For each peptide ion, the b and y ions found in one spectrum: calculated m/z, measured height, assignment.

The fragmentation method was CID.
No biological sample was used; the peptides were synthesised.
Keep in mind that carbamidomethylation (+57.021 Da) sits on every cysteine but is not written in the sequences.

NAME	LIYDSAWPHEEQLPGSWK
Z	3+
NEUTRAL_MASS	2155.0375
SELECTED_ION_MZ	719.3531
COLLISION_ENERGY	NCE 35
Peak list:
227.175;4 (b2)
239.126;1 (y4²⁺)
333.192;1 (y2)
344.195;1 (y6²⁺)
390.239;2 (b3)
408.224;1 (y7²⁺)
420.224;2 (y3)
477.246;1 (y4)
505.266;2 (b4)
537.267;1 (y9²⁺)
542.267;1 (b9²⁺)
574.298;2 (y5)
592.298;1 (b5)
605.796;4 (y10²⁺)
654.323;15 (y11²⁺)
663.335;4 (b6)
671.309;3 (b11²⁺)
735.338;1 (b12²⁺)
747.362;8 (y12²⁺)
782.881;4 (y13²⁺)
791.880;1 (b13²⁺)
815.441;1 (y7)
826.397;8 (y14²⁺)
840.407;1 (b14²⁺)
849.414;3 (b7)
883.910;13 (y15²⁺)
944.484;1 (y8)
946.467;1 (b8)
965.442;100 (y16²⁺)
1005.473;1 (b17²⁺)
1021.984;3 (y17²⁺)
1073.526;1 (y9)
1083.526;1 (b9)
1210.585;1 (y10)
1212.568;1 (b10)
1307.638;1 (y11)
1341.611;1 (b11)
1469.670;1 (b12)
1493.717;1 (y12)

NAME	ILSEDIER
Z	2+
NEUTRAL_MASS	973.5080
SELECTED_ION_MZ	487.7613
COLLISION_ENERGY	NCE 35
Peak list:
175.119;1 (y1)
227.175;23 (b2)
304.162;1 (y2)
314.207;2 (b3)
374.677;1 (y6²⁺)
417.246;2 (y3)
431.219;1 (y7²⁺)
443.250;2 (b4)
532.273;4 (y4)
558.277;1 (b5)
661.315;4 (y5)
671.361;1 (b6)
748.347;100 (y6)
800.404;1 (b7)
861.431;5 (y7)

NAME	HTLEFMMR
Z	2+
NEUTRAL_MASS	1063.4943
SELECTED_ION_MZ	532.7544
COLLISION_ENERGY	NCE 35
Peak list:
175.119;12 (y1)
239.114;38 (b2)
241.124;1 (b4²⁺)
292.638;1 (y4²⁺)
306.159;9 (y2)
352.198;4 (b3)
357.159;6 (y5²⁺)
380.178;3 (b6²⁺)
437.200;8 (y3)
445.699;5 (b7²⁺)
464.225;8 (y7²⁺)
481.241;14 (b4)
584.268;23 (y4)
628.309;10 (b5)
713.311;30 (y5)
759.349;7 (b6)
826.395;100 (y6)
890.390;9 (b7)
927.443;71 (y7)

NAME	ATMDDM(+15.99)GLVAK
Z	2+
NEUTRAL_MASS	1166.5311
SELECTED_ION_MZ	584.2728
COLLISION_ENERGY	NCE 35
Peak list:
173.092;2 (b2)
218.150;12 (y2)
244.166;1 (y5²⁺)
304.133;1 (b3)
317.218;15 (y3)
375.197;1 (y7²⁺)
419.159;5 (b4)
430.302;2 (y4)
432.710;1 (y8²⁺)
487.324;7 (y5)
498.230;100 (y9²⁺)
534.186;6 (b5)
548.754;16 (y10²⁺)
634.359;10 (y6)
681.222;2 (b6)
738.243;1 (b7)
749.386;14 (y7)
851.327;10 (b8)
864.413;39 (y8)
950.396;13 (b9)
995.454;34 (y9)
1021.433;6 (b10)
1096.501;1 (y10)

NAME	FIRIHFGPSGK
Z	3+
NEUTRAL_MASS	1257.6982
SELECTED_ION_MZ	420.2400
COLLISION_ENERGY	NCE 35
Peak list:
147.113;4 (y1)
194.613;3 (y4²⁺)
204.134;4 (y2)
209.134;1 (b3²⁺)
223.124;1 (y5²⁺)
261.160;6 (b2)
291.166;4 (y3)
296.658;32 (y6²⁺)
334.206;100 (b5²⁺)
365.188;9 (y7²⁺)
388.219;44 (y4)
407.740;45 (b6²⁺)
436.250;39 (b7²⁺)
445.241;89 (y5)
484.777;5 (b8²⁺)
499.780;74 (y9²⁺)
528.293;7 (b9²⁺)
530.345;8 (b4)
556.322;49 (y10²⁺)
556.804;49 (b10²⁺)
592.309;78 (y6)
667.404;61 (b5)
729.368;1 (y7)
814.472;6 (b6)
842.452;1 (y8)
871.494;5 (b7)

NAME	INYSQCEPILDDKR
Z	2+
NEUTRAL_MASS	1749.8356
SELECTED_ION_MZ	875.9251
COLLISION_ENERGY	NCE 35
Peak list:
303.214;33 (y2)
391.198;4 (b3)
418.241;16 (y3)
428.748;1 (y7²⁺)
478.230;2 (b4)
493.269;1 (y8²⁺)
533.268;14 (y4)
573.285;2 (y9²⁺)
606.288;4 (b5)
637.314;2 (y10²⁺)
646.352;24 (y5)
680.830;23 (y11²⁺)
759.436;4 (y6)
762.362;60 (y12²⁺)
766.319;5 (b6)
788.869;1 (b13²⁺)
819.383;26 (y13²⁺)
856.489;100 (y7)
895.361;15 (b7)
985.531;27 (y8)
992.414;3 (b8)
1105.498;10 (b9)
1145.562;44 (y9)
1218.582;9 (b10)
1273.620;15 (y10)
1333.609;11 (b11)
1360.653;19 (y11)
1448.636;19 (b12)
1523.716;5 (y12)
1576.731;3 (b13)
1637.759;1 (y13)

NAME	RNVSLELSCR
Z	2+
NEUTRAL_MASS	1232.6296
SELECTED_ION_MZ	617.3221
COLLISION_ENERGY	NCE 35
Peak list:
175.119;4 (y1)
271.151;7 (b2)
335.150;4 (y2)
350.193;3 (b6²⁺)
370.220;6 (b3)
389.200;1 (y6²⁺)
422.182;7 (y3)
450.251;2 (b8²⁺)
457.252;9 (b4)
530.266;6 (b9²⁺)
535.266;79 (y4)
539.271;5 (y9²⁺)
570.336;23 (b5)
664.308;10 (y5)
699.378;100 (b6)
777.392;11 (y6)
812.462;41 (b7)
864.424;25 (y7)
899.495;28 (b8)
963.493;28 (y8)
1059.525;27 (b9)
1077.536;58 (y9)

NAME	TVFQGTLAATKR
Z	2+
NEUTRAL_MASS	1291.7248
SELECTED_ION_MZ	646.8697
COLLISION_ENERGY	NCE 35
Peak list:
201.123;3 (b2)
303.214;4 (y2)
330.214;1 (y6²⁺)
348.192;3 (b3)
404.262;7 (y3)
409.248;2 (y8²⁺)
473.277;7 (y9²⁺)
475.299;12 (y4)
476.250;4 (b4)
533.272;1 (b5)
546.812;100 (y10²⁺)
559.814;1 (b11²⁺)
596.346;5 (y11²⁺)
634.320;1 (b6)
659.420;10 (y6)
747.404;1 (b7)
760.468;9 (y7)
817.489;42 (y8)
818.441;14 (b8)
889.478;1 (b9)
945.548;13 (y9)
990.525;1 (b10)
1092.616;13 (y10)
1118.620;1 (b11)
1191.684;1 (y11)

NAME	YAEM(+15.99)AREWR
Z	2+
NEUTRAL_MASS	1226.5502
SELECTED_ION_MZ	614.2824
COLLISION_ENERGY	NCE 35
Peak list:
175.119;1 (y1)
235.108;1 (b2)
359.193;1 (y5²⁺)
361.198;14 (y2)
364.150;1 (b3)
432.711;2 (y6²⁺)
434.187;1 (b7²⁺)
490.241;1 (y3)
497.232;1 (y7²⁺)
511.186;1 (b4)
527.227;1 (b8²⁺)
532.751;1 (y8²⁺)
582.223;100 (b5)
646.342;1 (y4)
717.379;1 (y5)
738.324;1 (b6)
864.414;1 (y6)
867.367;10 (b7)
993.457;1 (y7)
1053.446;1 (b8)
1064.494;1 (y8)

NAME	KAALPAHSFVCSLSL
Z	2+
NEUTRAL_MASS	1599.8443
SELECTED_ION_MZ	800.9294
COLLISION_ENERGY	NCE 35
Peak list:
271.176;1 (b3)
332.218;1 (y3)
345.208;1 (b7²⁺)
384.261;12 (b4)
419.250;2 (y4)
462.259;1 (b9²⁺)
481.313;1 (b5)
511.793;1 (b10²⁺)
525.258;1 (y9²⁺)
552.350;5 (b6)
579.281;8 (y5)
591.808;5 (b11²⁺)
609.303;1 (y11²⁺)
635.324;22 (b12²⁺)
665.845;1 (y12²⁺)
678.349;31 (y6)
689.409;11 (b7)
691.866;96 (b13²⁺)
701.363;2 (y13²⁺)
735.382;100 (b14²⁺)
776.441;5 (b8)
825.417;2 (y7)
912.450;4 (y8)
923.510;5 (b9)
1022.578;18 (b10)
1049.508;4 (y9)
1120.546;1 (y10)
1182.609;5 (b11)
1217.598;24 (y11)
1269.641;2 (b12)
1330.682;2 (y12)
1382.725;1 (b13)
1401.719;1 (y13)
1472.757;2 (y14)

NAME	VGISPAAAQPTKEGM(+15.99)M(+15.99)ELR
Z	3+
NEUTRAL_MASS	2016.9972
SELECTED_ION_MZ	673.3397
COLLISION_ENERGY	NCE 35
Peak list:
209.126;1 (y3²⁺)
270.181;2 (b3)
288.203;1 (y2)
356.162;1 (y5²⁺)
357.213;5 (b4)
384.673;1 (y6²⁺)
417.246;1 (y3)
449.194;1 (y7²⁺)
454.266;1 (b5)
513.241;1 (y8²⁺)
525.303;1 (b6)
564.281;1 (y4)
596.340;1 (b7)
612.292;5 (y10²⁺)
625.841;1 (b13²⁺)
654.351;1 (b14²⁺)
667.377;2 (b8)
711.839;6 (y12²⁺)
727.869;1 (b15²⁺)
747.358;5 (y13²⁺)
768.338;1 (y6)
782.877;5 (y14²⁺)
795.436;1 (b9)
801.387;1 (b16²⁺)
831.403;100 (y15²⁺)
865.908;3 (b17²⁺)
874.919;64 (y16²⁺)
892.489;1 (b10)
897.380;1 (y7)
931.461;8 (y17²⁺)
959.972;16 (y18²⁺)
993.536;1 (b11)
1025.475;1 (y8)
1126.523;1 (y9)
1223.576;1 (y10)
1250.674;1 (b13)
1422.672;1 (y12)
1454.731;1 (b15)

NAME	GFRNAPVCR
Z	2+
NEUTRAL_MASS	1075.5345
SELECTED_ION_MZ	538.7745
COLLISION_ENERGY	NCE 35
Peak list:
175.119;24 (y1)
205.097;5 (b2)
266.139;1 (y4²⁺)
322.169;3 (b6²⁺)
335.150;13 (y2)
361.198;32 (b3)
371.703;4 (b7²⁺)
434.218;5 (y3)
436.730;19 (y7²⁺)
451.719;4 (b8²⁺)
475.241;31 (b4)
510.264;44 (y8²⁺)
531.271;100 (y4)
546.278;20 (b5)
602.308;56 (y5)
643.331;4 (b6)
716.351;100 (y6)
742.399;66 (b7)
872.452;1 (y7)
902.430;42 (b8)
1019.520;1 (y8)

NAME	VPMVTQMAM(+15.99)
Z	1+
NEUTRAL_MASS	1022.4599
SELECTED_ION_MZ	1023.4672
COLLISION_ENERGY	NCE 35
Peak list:
328.169;8 (b3)
368.131;4 (y3)
427.237;4 (b4)
496.189;9 (y4)
528.285;5 (b5)
597.237;19 (y5)
656.344;36 (b6)
696.305;8 (y6)
787.384;65 (b7)
827.346;4 (y7)
858.421;100 (b8)
924.399;12 (y8)

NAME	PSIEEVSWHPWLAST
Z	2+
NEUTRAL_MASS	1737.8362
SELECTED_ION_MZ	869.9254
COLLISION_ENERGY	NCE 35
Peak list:
278.135;1 (y3)
298.176;3 (b3)
391.219;4 (y4)
406.208;1 (y7²⁺)
427.219;11 (b4)
499.248;1 (y8²⁺)
533.254;2 (b9²⁺)
542.764;1 (y9²⁺)
556.261;15 (b5)
577.298;6 (y5)
592.298;2 (y10²⁺)
655.330;27 (b6)
674.351;62 (y6)
721.341;3 (y12²⁺)
731.362;63 (b12²⁺)
742.362;9 (b7)
766.880;100 (b13²⁺)
810.396;44 (b14²⁺)
811.410;43 (y7)
821.399;4 (y14²⁺)
928.441;8 (b8)
997.489;18 (y8)
1065.500;78 (b9)
1084.521;63 (y9)
1162.553;3 (b10)
1183.589;22 (y10)
1312.632;13 (y11)
1348.632;13 (b11)
1441.675;11 (y12)
1461.716;7 (b12)
1532.753;5 (b13)
1554.759;4 (y13)
1619.785;1 (b14)
1641.791;1 (y14)